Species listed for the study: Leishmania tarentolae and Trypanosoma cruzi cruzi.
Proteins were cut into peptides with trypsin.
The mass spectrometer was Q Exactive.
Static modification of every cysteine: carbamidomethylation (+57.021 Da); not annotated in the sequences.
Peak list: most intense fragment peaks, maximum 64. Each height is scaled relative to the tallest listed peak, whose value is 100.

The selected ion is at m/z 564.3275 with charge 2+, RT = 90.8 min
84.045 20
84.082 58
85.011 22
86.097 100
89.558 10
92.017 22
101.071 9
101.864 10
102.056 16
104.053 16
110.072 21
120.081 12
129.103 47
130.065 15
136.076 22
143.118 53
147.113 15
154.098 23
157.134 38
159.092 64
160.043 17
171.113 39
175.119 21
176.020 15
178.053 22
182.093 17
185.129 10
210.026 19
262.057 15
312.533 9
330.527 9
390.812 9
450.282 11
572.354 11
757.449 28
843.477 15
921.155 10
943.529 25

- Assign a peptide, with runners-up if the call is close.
  1. ALWGHIFRK (0.95)

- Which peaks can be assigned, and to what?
  imm K-NH3 = 84.08, imm L/I = 86.10, imm H = 110.07, imm F = 120.08, y1-H2O = 129.10, y1 = 147.11, a2 = 157.13, imm W = 159.09, b2 = 185.13, y3 = 450.28, y6 = 757.45, y7 = 943.53

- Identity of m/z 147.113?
  m/z 147.113 is due to y1, that is, the last residue (K), charge 1+.

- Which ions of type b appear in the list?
  b2.